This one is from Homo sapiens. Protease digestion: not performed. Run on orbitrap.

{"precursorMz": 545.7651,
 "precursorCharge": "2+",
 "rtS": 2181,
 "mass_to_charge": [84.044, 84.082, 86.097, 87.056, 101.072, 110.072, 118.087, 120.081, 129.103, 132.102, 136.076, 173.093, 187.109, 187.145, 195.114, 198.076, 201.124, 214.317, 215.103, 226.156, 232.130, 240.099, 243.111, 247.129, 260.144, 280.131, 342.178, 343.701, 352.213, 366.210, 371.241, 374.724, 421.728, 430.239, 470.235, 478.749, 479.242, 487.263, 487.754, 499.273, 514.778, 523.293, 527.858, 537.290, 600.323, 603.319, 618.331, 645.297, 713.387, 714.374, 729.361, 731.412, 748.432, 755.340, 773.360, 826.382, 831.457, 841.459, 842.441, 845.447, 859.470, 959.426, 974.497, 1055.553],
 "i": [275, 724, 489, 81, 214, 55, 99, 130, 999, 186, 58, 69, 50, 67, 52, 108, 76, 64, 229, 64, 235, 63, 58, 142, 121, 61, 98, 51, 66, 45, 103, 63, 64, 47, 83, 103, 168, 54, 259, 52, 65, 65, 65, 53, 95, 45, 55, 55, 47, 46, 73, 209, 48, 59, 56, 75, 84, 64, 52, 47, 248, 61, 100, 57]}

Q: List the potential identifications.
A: {"KMQEQQADL": "99%"}

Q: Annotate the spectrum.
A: {"132.102": "y1", "247.129": "y2", "260.144": "b2", "645.297": "b5", "773.360": "b6", "959.426": "b8", "826.382": "b7-H2O", "84.044": "immonium E-H2O", "84.082": "immonium K-NH3", "86.097": "immonium L/I", "101.072": "immonium Q"}

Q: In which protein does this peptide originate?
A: Dynactin subunit 1 (DCTN1, Q14203), residues 264 to 272.

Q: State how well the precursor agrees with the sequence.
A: With a calculated m/z of 545.7635, the error comes to +2.9 ppm.

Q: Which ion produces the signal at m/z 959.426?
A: m/z 959.426 corresponds to b8, i.e. the first 8 residues (KMQEQQAD), charge 1+.

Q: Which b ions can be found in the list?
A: b2, b5, b6 and b8.